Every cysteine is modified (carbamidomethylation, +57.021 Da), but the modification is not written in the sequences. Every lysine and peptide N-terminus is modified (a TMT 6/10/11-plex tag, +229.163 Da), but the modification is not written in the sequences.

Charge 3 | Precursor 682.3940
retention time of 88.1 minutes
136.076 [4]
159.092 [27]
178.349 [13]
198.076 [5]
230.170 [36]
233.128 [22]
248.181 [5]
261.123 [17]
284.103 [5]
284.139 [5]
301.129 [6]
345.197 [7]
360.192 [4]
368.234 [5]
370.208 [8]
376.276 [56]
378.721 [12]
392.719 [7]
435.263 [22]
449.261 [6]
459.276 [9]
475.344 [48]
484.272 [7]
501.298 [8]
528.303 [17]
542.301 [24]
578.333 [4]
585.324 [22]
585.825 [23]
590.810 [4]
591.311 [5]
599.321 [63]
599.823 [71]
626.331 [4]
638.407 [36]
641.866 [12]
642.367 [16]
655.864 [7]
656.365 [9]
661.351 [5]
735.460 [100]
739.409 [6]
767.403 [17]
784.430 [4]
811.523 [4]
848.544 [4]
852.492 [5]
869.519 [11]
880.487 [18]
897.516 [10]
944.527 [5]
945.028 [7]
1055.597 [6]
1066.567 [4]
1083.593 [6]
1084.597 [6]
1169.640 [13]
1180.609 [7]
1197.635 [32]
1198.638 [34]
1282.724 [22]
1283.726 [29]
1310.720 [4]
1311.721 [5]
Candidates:
- DRPWIWNIPYVK | secure, 99%
Chemical formula: C94[13C]8H151N21[15N]2O21
Share of listed intensity explained: 79%
Cleavages seen: 10 of 11
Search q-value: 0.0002
Assigned peaks: Imm-Y at 136.076 | Imm-W at 159.092 | whole tag at 230.170 | PY-CO internal at 233.128 | PY internal at 261.123 | PW internal at 284.139 | WN internal at 301.129 | b1 at 345.197 | PYV internal at 360.192 | y4++ at 368.234 | y1 at 376.276 | b4++ at 392.719 | b5++ at 449.261 | y2 at 475.344 | b2-NH3 at 484.272 | b2 at 501.298 | b6++ at 542.301 | b7-NH3++ at 590.810 | b7-NH3++ iso1 at 591.311 | b7++ at 599.321 | b7++ iso1 at 599.823 | y3 at 638.407 | b8++ at 655.864 | b8++ iso1 at 656.365 | y4 at 735.460 | b4-NH3 at 767.403 | b4 at 784.430 | y5 at 848.544 | a5 at 869.519 | b5-NH3 at 880.487 | b5 at 897.516 | a6 at 1055.597 | b6-NH3 at 1066.567 | b6 at 1083.593 | b6 iso1 at 1084.597 | a7 at 1169.640 | b7-NH3 at 1180.609 | b7 at 1197.635 | b7 iso1 at 1198.638 | a8 at 1282.724 | a8 iso1 at 1283.726 | b8 at 1310.720 | b8 iso1 at 1311.721

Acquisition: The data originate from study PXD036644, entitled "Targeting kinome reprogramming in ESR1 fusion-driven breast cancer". The study's record names Homo sapiens and Mus musculus. The sample: material: patient-derived xenograft tumor; clinical group: ER-positive breast cancer; fraction: 05. Digested with trypsin. The instrument in this experiment was LTQ Orbitrap; ions were fragmented by HCD.